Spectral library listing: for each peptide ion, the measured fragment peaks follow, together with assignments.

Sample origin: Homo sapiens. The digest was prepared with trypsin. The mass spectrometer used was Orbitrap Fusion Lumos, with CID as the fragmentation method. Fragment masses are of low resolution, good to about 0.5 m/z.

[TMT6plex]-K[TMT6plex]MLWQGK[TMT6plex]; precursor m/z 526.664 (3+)
230.20: 93
272.13: 41
294.22: 98 b1++
345.85: 37
350.26: 116
351.32: 68
359.75: 156 b2++
376.25: 146 y1
377.10: 32 y1 isotope
400.30: 30
402.32: 236
415.51: 44
416.34: 288 b3++ or y2-NH3
422.89: 34
433.28: 269 y2
434.28: 38 y2 isotope
463.36: 26
473.71: 42
491.29: 30
495.27: 193
496.47: 27
498.52: 27
499.71: 25
505.43: 60
506.71: 39
508.44: 63
509.33: 221 b4++
510.12: 51
512.11: 28
514.68: 43
516.31: 119
517.56: 161
518.71: 42
520.88: 304 precursor-H2O+++
544.31: 96 y3-NH3
546.26: 37
551.97: 71
552.90: 44
561.31: 200 y3
562.25: 28 y3 isotope
573.34: 316 b5++
577.93: 26
587.39: 30 b1
600.89: 38
601.94: 128 b6++
610.98: 71
652.38: 26
674.97: 92
702.07: 132
703.47: 72
710.67: 1000
711.49: 503
712.49: 574
713.50: 32
734.34: 32
735.53: 28
736.49: 25
747.42: 255 y4
748.73: 49
831.62: 26 b3
860.49: 58 y5
878.43: 48
879.50: 63
1017.44: 39
Posterior probability: 99%

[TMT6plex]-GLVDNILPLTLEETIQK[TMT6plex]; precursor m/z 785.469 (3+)
376.31: 148 y1
377.23: 20 y1 isotope
477.73: 23
486.50: 20
487.40: 58
504.31: 364 y2
505.28: 86 y2 isotope
617.35: 78 y3
618.35: 20 y3 isotope
624.64: 38
631.20: 25
633.67: 23
668.47: 20
675.85: 62
680.77: 35
681.52: 60
683.31: 34
690.36: 30
701.07: 82 y10++
718.35: 41
719.45: 28
723.45: 26
724.38: 26
728.40: 20 b5
732.18: 21
736.00: 57
748.84: 39
754.00: 34
755.07: 33
764.59: 41
766.36: 43
767.48: 33
770.56: 35
773.59: 49
774.32: 27
776.76: 24
819.12: 47 b13++
820.09: 24
841.50: 63 b6
842.63: 40 b6 isotope
847.53: 64 y5
860.73: 272 b14-H2O++
861.73: 30
869.42: 66
870.13: 143
879.46: 28
894.97: 21
908.48: 20
917.28: 1000 b15-H2O++
918.00: 105
918.61: 44
926.35: 92 b15++
940.43: 21
943.51: 26
954.58: 176 b7
955.60: 104 b7 isotope
958.44: 24
959.48: 22
976.57: 33 y6
981.05: 23
990.56: 68
1164.64: 25 b9
1378.82: 20 b11
1379.75: 31
Posterior probability: 99%